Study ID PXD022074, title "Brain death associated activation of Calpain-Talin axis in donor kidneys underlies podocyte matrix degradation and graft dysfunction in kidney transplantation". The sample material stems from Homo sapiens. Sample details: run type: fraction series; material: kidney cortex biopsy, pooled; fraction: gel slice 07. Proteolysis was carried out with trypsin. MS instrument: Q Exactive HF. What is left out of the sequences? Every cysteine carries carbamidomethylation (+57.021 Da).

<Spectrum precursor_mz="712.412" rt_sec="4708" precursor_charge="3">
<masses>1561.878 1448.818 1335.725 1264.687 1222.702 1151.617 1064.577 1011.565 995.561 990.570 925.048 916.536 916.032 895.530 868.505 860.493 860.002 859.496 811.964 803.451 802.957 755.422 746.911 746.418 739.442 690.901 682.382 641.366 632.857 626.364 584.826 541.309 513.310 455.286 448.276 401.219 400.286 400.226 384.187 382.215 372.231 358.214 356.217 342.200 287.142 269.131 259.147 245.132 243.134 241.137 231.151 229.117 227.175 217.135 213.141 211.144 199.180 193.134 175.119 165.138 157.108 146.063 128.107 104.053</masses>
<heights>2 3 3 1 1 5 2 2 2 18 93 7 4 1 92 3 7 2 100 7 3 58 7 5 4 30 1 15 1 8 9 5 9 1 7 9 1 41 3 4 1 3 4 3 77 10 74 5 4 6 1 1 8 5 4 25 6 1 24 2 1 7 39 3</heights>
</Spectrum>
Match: [+26.0157]-LM[+15.9949]LLLEVISGERLPKPER
Confidence: 0.85
Theoretical neutral mass: 2134.2184 Da
Backbone bonds with an ion: 13 of 17
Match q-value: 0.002
Protein: Alpha-actinin-4 (ACTN4, O43707)
Position in protein: 84-101
Taxon: Homo sapiens
Ions assigned: 175.119 y1; 626.364 y5; 739.442 y6; 448.276 y7^2; 541.309 y9^2; 584.826 y10^2; 641.366 y11^2; 690.901 y12^2; 755.422 y13^2; 811.964 y14^2; 868.505 y15^2; 925.048 y16^2; 287.142 b2; 400.226 b3; 513.310 b4; 916.536 b16^2; 157.108 y1-18; 384.187 y3-17; 1064.577 y9-17; 1151.617 y10-17; 632.857 y11-17^2; 682.382 y12-17^2; 746.418 y13-18^2; 802.957 y14-18^2; 803.451 y14-17^2; 269.131 b2-18; 382.215 b3-18; 859.496 b15-17^2; 259.147 a2; 372.231 a3; 199.180 int. LL-28; 211.144 int. LP; 227.175 int. LL; 229.117 int. EV; 243.134 int. LE; 342.200 int. LEV; 356.217 int. LLE; 455.286 int. LLEV; 104.053 M immonium